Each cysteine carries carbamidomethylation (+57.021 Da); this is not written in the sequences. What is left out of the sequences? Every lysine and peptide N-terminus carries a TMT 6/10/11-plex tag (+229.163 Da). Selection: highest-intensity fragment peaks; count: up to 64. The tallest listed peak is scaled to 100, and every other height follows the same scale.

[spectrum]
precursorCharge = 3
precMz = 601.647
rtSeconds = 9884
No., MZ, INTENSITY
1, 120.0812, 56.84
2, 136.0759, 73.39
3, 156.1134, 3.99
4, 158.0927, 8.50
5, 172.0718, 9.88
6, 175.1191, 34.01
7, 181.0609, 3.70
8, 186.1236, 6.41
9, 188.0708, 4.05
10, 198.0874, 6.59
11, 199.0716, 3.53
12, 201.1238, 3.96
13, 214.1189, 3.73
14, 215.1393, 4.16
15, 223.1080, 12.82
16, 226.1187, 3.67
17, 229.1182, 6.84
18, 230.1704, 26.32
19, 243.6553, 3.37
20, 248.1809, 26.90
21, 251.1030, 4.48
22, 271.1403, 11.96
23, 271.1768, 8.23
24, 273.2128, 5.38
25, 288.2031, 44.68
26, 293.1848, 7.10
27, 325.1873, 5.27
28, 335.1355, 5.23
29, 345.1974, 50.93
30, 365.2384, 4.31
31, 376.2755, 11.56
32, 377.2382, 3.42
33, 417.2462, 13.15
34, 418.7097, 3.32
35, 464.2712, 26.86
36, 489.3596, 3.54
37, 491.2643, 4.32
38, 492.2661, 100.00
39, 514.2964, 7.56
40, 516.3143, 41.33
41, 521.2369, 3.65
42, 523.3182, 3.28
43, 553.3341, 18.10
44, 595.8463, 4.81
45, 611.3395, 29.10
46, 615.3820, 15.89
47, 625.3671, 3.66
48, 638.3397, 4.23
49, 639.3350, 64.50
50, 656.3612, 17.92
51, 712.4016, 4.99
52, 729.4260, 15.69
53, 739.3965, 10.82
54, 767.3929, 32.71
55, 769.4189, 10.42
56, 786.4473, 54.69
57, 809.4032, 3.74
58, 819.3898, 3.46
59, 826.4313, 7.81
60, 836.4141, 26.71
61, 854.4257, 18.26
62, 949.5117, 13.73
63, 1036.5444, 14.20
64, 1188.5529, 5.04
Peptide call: DFFQSYGNVVELR
Confidence in the match: almost certain, 99%
Other candidates: -
Modified residues: only the fixed ones | Formula: C80[13C]4H124N19[15N]O24 | Calculated mass: 1801.9202 Da | Intensity explained: 83% | From protein: Ras GTPase-activating protein-binding protein 1 (G3BP1, Q13283) | Position in protein: 358-370 | Residues whose order the peaks leave open: none
Explained peaks:
175.1191,y1 +R
288.2031,y2 +L
417.2462,y3 +E
516.3143,y4 +V
615.3820,y5 +V
729.4260,y6 +N
786.4473,y7 +G
949.5117,y8 +Y
1036.5444,y9 +S
345.1974,b1 +D
492.2661,b2 +F
639.3350,b3 +F
767.3929,b4 +Q
854.4257,b5 +S
1188.5529,b8 +YGN
158.0927,y1-NH3
271.1768,y2-NH3
712.4016,y6-NH3
769.4189,y7-NH3
836.4141,b5-H2O
464.2712,a2
611.3395,a3
739.3965,a4
826.4313,a5
172.0718,internal-GN
186.1236,internal-NV-CO
201.1238,internal-VE-CO
214.1189,internal-NV
223.1080,internal-SY-CO
229.1182,internal-VE
251.1030,internal-SY
271.1403,internal-GNV
335.1355,internal-YGN
120.0812,Imm-F
136.0759,Imm-Y
230.1704,whole tag

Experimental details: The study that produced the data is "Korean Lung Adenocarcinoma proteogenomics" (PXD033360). organism=Homo sapiens. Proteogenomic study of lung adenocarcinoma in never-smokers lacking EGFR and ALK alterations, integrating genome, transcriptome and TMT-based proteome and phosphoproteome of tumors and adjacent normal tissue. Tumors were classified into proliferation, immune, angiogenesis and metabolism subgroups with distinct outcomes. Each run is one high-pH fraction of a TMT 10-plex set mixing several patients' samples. Sample conditions: material: lung tissue; clinical group: never-smoker lung adenocarcinoma without EGFR or ALK alteration; extract: tryptic peptides, high-pH reversed-phase fraction, global proteome; fraction: 24. Protease: trypsin. The mass spectrometer used was Q Exactive, with HCD as the fragmentation method.